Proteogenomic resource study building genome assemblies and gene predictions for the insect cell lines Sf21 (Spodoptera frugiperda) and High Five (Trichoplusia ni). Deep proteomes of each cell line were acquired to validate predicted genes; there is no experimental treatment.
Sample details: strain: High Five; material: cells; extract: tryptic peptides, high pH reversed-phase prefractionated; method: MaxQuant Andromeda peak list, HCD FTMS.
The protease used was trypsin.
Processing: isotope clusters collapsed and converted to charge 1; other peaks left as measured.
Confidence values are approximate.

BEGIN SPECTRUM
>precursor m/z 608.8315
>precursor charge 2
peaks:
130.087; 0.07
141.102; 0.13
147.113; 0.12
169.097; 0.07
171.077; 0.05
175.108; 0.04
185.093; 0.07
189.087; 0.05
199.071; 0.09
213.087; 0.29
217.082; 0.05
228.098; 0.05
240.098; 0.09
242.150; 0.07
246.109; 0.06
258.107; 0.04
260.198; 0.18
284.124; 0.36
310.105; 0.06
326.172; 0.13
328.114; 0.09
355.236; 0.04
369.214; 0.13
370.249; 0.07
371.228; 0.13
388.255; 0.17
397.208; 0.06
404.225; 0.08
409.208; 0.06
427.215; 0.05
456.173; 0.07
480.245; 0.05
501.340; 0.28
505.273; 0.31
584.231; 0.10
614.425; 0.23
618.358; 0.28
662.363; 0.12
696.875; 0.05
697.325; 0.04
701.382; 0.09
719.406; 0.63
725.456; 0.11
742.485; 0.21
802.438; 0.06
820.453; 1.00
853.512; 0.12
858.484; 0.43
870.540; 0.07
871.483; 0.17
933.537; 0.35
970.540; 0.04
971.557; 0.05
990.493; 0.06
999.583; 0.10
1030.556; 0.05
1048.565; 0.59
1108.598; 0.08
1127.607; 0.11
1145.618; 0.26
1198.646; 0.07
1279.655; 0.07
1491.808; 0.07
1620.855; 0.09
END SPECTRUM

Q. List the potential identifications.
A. APDLTTLTASAR
Confidence: 99%

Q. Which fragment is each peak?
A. a2 141.102, b2 169.097, int. PD-CO 185.093, int. PD 213.087, b3 284.124, int. PDL 326.172, a4 369.214, b4 397.208, y4 404.225, b5-H2O 480.245, y5 505.273, y6 618.358, y7 719.406, y8-H2O 802.438, y8 820.453, y9 933.537, y10-H2O 1030.556, y10 1048.565, y11-H2O 1127.607, y11 1145.618

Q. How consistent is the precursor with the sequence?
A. The expected m/z is 608.8302, making the error +2.1 ppm.

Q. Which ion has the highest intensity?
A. m/z 820.453 corresponds to y8, i.e. the last 8 residues (TTLTASAR), charge 1+.

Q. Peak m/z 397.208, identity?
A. Identity of m/z 397.208: b4 - the first 4 residues (APDL), charge 1+.